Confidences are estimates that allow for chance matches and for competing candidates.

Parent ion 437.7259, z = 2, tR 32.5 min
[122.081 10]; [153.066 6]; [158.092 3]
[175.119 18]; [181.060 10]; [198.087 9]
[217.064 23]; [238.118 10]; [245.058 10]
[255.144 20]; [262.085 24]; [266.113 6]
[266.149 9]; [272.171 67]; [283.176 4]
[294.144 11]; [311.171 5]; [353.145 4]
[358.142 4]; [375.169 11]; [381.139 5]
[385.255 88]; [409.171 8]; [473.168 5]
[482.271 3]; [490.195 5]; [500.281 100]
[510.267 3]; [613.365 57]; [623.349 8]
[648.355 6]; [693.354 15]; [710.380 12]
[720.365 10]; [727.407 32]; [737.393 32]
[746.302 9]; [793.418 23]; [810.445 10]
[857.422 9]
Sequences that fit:
- M(+15.99)NLDIPR (99%)
Monoisotopic mass: 873.4378 Da; Intensity explained: 67%; Cleavages seen: 6 of 6; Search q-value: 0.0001; From protein: Alcohol dehydrogenase (adh, Q99W07); Protein's organism: Staphylococcus aureus; Neutral mass: 873.437 Da; Order not shown by the fragments: none
What each peak is: 158.092 = y1-NH3+ | 175.119 = y1+ | 198.087 = b2-CH4SO+ | 245.058 = b2-NH3+ | 255.144 = y2-NH3+ | 262.085 = b2+ | 272.171 = y2+ | 311.171 = b3-CH4SO+ | 358.142 = b3-NH3+ | 375.169 = b3+ | 385.255 = y3+ | 473.168 = b4-NH3+ | 482.271 = y4-H2O+ | 490.195 = b4+ | 500.281 = y4+ | 613.365 = y5+ | 710.380 = y6-NH3+ | 727.407 = y6+

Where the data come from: The sample was taken from Staphylococcus aureus. Experimental condition: extract: insoluble protein fraction, trypsin digest. The digest was prepared with trypsin. Data acquired on Q Exactive.